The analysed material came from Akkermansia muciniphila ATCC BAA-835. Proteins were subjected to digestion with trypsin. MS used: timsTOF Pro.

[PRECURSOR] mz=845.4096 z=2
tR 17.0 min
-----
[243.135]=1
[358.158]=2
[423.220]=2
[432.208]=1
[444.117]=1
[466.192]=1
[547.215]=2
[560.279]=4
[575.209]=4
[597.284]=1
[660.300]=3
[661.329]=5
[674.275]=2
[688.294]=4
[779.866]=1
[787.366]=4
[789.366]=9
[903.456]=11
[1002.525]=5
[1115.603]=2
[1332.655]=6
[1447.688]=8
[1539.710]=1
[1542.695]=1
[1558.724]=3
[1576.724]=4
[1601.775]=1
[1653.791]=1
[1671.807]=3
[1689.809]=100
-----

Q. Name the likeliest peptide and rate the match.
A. LEDGC(cam)LVLETHFEK
Match confidence: 99%

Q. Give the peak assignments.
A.
1689.809	parent+
903.456	y7+
1447.688	y12+
1332.655	y11+
661.329	y5+
1002.525	y8+
575.209	b5+
787.366	b7+
688.294	b6+
1576.724	y13+
560.279	y4+
660.300	a6+
1558.724	y13-H2O+
358.158	b3+
547.215	a5+
423.220	y3+
1115.603	y9+
779.866	y13-H2O++
243.135	b2+

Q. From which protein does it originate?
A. Glucan endo-1,3-beta-D-glucosidase (Amuc_0724, B2UQ26), residues 61 to 74.

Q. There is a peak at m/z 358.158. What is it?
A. m/z 358.158 is assigned as b3+, that is, the first 3 residues (LED), charge 1+.

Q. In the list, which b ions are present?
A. b2, b3, b5, b6 and b7.